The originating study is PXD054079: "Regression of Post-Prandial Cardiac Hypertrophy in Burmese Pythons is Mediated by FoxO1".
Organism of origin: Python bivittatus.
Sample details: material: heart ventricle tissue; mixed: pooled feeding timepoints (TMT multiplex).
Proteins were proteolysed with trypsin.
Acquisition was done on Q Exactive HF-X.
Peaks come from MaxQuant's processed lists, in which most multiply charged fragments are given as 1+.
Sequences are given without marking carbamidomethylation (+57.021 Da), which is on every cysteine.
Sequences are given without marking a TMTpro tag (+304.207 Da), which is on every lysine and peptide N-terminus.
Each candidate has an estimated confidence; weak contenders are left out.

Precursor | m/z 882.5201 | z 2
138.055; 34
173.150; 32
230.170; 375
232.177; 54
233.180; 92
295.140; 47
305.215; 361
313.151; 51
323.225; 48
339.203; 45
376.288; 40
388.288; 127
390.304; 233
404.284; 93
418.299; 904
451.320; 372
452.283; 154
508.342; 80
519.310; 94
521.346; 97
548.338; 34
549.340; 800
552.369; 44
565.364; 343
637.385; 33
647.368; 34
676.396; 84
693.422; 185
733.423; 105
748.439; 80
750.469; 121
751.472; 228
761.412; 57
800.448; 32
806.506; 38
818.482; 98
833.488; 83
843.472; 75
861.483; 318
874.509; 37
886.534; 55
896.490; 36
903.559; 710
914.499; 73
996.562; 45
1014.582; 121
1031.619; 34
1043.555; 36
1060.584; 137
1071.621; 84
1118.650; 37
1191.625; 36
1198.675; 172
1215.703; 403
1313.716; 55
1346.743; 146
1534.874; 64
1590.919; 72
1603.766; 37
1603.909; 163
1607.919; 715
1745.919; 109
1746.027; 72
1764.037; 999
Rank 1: LMPSQPLQNK
Est. probability: 99%
PTMs: only the fixed ones
Molecular formula: C66[13C]14H136N16[15N]4O21S
Calculated mass: 1763.0261 Da
Precursor error: -0.2 ppm
Explained intensity: 68%
Backbone bonds with an ion: 9 of 9
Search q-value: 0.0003
Protein: Uncharacterized protein C6orf136 homolog (CUNH6orf136, A0A9F2R520)
Residues whose order the peaks leave open: none
Assigned peaks: y1 451.320, y2 565.364, y3 693.422, y4 806.506, y5 903.559, y5²⁺ 452.283, y6 1031.619, y7 1118.650, y8 1215.703, y9 1346.743, b1 418.299, b2 549.340, b4 733.423, b5 861.483, b7 1071.621, b9 1313.716, y2-NH3 548.338, y3-NH3 676.396, y5-NH3 886.534, y6-NH3 1014.582, y8-NH3 1198.675, b5-H2O 843.472, a1 390.304, a2 521.346, a5 833.488, p 1764.037, PSQ-H2O internal 295.140, PSQ internal 313.151, QPL internal 339.203, cleaved tag 305.215